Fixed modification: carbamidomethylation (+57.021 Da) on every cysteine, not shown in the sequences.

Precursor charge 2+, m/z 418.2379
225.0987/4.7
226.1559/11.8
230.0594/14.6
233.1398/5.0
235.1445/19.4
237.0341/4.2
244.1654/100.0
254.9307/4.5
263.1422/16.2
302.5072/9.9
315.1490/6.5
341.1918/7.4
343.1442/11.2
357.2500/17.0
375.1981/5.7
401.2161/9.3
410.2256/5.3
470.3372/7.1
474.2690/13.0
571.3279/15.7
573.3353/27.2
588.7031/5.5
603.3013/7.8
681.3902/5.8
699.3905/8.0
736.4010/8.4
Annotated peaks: 235.1445: a2 | 263.1422: b2 | 375.1981: y3 | 474.2690: y4 | 573.3353: y5 | 736.4010: y6
Interpretation: VYVVAER [0.98]
Elemental formula: C38H62N10O11
Precursor error: +1.5 ppm
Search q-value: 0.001
Protein's organism: Homo sapiens
Stretches of unproven order: A5-R7

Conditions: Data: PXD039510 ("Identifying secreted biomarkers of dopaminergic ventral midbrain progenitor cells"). This sample is of Homo sapiens origin. Sample conditions: method: label-free LC-MS/MS, Q Exactive HF-X. Proteins were proteolysed with trypsin. Tandem mass spectra were obtained by HCD.